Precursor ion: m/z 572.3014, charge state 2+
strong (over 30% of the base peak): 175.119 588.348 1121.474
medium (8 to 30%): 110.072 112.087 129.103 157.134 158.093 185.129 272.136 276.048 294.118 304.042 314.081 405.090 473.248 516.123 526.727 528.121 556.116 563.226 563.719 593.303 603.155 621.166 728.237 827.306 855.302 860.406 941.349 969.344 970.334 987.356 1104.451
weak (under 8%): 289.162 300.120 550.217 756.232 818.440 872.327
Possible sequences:
  ALVNC[+57.0215]LPSNR (confident, 99%)
Theoretical neutral mass: 1142.5866 Da | Intensity explained: 25% | Bonds covered: 5 of 9 | Protein's organism: Mus musculus | Stretches of unproven order: A1-L2, N4-L6, P7-S8
Fragment matches:
- y1, 175.12
- y4, 473.25
- y2-NH3, 272.14
- y7, 860.41
- imm(R-NH3), 112.09
- y1-NH3, 158.09
- a2, 157.13
- b2, 185.13
- y2, 289.16

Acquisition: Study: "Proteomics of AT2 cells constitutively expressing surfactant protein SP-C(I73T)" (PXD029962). Sample organism: Mus musculus. Digest: trypsin. The instrument was Q Exactive HF, and the fragmentation method was HCD.